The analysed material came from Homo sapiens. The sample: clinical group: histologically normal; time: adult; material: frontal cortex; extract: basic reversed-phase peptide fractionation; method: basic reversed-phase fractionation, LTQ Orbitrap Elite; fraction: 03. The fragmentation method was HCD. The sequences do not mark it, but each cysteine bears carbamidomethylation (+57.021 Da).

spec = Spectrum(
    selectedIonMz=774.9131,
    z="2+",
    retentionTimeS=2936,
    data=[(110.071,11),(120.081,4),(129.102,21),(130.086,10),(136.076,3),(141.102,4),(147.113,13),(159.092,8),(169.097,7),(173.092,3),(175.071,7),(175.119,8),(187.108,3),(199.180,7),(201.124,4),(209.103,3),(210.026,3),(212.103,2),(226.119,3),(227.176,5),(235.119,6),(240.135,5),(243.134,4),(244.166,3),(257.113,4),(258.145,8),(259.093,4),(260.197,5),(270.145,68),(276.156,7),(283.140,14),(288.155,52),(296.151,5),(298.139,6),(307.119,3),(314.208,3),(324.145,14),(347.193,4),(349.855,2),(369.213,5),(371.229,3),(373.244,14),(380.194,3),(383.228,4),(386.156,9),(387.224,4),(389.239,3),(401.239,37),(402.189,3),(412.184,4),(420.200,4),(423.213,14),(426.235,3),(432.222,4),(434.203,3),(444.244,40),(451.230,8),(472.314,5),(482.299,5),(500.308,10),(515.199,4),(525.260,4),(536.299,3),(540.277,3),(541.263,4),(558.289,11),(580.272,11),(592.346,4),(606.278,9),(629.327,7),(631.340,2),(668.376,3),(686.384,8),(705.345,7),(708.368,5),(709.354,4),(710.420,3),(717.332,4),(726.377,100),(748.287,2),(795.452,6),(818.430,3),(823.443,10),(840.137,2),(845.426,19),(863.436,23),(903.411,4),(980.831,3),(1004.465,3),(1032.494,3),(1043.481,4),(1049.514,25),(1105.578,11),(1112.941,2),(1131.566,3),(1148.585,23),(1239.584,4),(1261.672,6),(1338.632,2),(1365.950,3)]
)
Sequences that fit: {"SSLIVWHPANPAEK": "very high"}
Mods: none
Elemental formula: C71H109N19O20
Error: +1.3 ppm
Neutral mass: 1547.812 Da
Residues the ladder does not order: none
Labelled peaks: {"y7": 726.377, "b3-H2O": 270.145, "b3": 288.155, "y4": 444.244, "b4": 401.239, "y9": 1049.514, "y8": 863.436, "y10": 1148.585, "y1-H2O": 129.102, "y8-H2O": 845.426, "y8-H2O(2+)": 423.213, "internal-WH": 324.145, "a4": 373.244, "internal-PAN": 283.140, "y1": 147.113, "b10": 1105.578, "internal-PANPAE": 580.272, "immonium H": 110.071, "y5": 558.289, "y1-NH3": 130.086, "b5": 500.308, "b7": 823.443, "y2-H2O": 258.145, "immonium W": 159.092, "internal-PANPA": 451.230, "b6": 686.384, "internal-PA": 169.097, "y6": 629.327, "internal-LI-CO": 199.180, "y2": 276.156, "b2": 175.071, "internal-PAE": 298.139, "internal-HP": 235.119, "a7": 795.452, "y11": 1261.672, "a5": 472.314, "y7-H2O": 708.368, "b5-H2O": 482.299, "internal-WH-CO": 296.151, "internal-LI": 227.176, "internal-PA-CO": 141.102, "y5-NH3": 541.263, "y3": 347.193, "y9(2+)": 525.260, "y7-NH3": 709.354, "b4-H2O": 383.228, "y8(2+)": 432.222, "internal-NPAE": 412.184, "internal-SL": 201.124, "internal-HPAN": 420.200, "internal-SLI": 314.208, "b6-H2O": 668.376, "y4-H2O": 426.235, "y9-NH3": 1032.494, "internal-PANP": 380.194, "y10-NH3": 1131.566, "internal-IVWH": 536.299, "y5-H2O": 540.277, "y11(2+)": 631.340, "internal-NP": 212.103}